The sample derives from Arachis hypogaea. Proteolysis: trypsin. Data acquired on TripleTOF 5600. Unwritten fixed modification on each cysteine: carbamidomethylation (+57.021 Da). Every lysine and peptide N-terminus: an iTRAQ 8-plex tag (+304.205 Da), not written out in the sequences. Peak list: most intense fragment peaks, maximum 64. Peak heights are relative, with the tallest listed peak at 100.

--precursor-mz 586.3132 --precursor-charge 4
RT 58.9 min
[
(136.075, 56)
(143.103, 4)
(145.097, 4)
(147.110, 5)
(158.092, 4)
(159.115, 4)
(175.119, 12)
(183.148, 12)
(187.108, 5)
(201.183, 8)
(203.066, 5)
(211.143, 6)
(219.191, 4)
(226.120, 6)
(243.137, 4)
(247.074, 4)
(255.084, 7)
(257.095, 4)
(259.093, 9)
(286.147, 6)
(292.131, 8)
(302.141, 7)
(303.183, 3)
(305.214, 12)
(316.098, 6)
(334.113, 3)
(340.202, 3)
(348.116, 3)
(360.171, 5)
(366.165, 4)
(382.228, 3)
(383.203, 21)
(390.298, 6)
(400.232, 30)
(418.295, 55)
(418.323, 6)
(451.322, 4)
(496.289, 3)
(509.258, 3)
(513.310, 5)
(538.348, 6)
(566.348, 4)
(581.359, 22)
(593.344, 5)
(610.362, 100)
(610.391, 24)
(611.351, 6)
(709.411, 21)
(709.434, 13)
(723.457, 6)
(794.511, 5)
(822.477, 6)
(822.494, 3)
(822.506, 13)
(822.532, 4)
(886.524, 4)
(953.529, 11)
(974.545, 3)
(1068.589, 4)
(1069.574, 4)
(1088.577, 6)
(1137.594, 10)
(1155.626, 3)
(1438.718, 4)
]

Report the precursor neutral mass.
It comes to 2341.224 Da, via (m/z − 1.00728) × 4.

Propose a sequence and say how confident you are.
IYQLMDSVDSYIPIPQR (confidence 0.99)

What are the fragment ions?
y1 at 175.119, y2 at 303.183, y3 at 400.232, y4 at 513.310, y5 at 610.362, y6 at 723.457, y7 at 886.524, y9 at 1088.577, b1 at 418.295, b2 at 581.359, b3 at 709.411, b4 at 822.506, b5 at 953.529, b6 at 1068.589, y1-NH3 at 158.092, y2-NH3 at 286.147, y3-NH3 at 383.203, y4-NH3 at 496.289, y5-NH3 at 593.344, b7-H2O at 1137.594, b10-H2O at 1438.718, a1 at 390.298, a4 at 794.511, internal SV-CO at 159.115, internal IP-CO at 183.148, internal SV at 187.108, internal DS at 203.066, internal IP at 211.143, internal PQ at 226.120, internal MD at 247.074, internal YQ at 292.131, Y immonium at 136.075, whole tag at 305.214

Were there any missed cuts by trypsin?
Count: 0.

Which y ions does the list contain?
y1, y2, y3, y4, y5, y6, y7 and y9.

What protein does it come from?
Elongation factor Tu (Ahy_B03g068713, A0A445AB33), residues 279 to 295.

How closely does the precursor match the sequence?
With a calculated m/z of 586.3146, the error comes to -2.5 ppm.